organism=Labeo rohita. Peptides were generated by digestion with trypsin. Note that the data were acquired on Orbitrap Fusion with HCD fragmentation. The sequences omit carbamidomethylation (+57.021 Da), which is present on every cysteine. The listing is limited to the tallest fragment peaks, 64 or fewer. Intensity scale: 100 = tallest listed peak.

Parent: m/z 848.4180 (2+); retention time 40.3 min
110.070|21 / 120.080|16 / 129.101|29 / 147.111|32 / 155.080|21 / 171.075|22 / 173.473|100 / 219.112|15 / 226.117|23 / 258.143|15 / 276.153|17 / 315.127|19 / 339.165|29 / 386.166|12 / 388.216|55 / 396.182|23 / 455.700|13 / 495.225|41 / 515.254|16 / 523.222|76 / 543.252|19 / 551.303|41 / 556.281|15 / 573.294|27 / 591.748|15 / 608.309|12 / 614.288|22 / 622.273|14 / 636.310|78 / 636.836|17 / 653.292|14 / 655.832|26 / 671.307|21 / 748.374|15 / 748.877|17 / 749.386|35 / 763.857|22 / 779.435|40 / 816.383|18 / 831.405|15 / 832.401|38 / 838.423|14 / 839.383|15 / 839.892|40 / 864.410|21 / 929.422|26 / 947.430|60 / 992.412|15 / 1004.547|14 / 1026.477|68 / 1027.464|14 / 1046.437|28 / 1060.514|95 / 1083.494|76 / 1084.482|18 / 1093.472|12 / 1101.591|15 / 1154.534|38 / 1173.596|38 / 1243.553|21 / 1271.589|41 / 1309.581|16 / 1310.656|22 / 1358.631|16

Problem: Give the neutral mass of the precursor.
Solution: In daltons, 1694.821, from (m/z − 1.00728) × 2.

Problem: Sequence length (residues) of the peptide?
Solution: 16 residues in total.

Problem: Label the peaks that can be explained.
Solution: 110.070 Imm-H; 129.101 y1-18; 147.111 y1; 258.143 y2-18; 276.153 y2; 315.127 b3; 386.166 b4; 495.225 a5; 523.222 b5; 608.309 a6; 636.310 b6; 655.832 y12(2+); 748.374 y14(2+); 748.877 y14(2+) M+1; 749.386 b7; 832.401 y8; 839.892 parent-17(2+); 864.410 b8; 929.422 y9-18; 947.430 y9; 1060.514 y10; 1173.596 y11; 1310.656 y12

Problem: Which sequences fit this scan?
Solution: AENAHILN[+0.9840]GNASNLEK [secure]

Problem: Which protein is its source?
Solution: Glucosamine-6-phosphate isomerase (ROHU_014421, A0A498NSS4), residues 101 to 116.

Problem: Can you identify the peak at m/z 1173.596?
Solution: The signal at m/z 1173.596 is annotated y11: the last 11 residues (ILNGNASNLEK), charge 1+.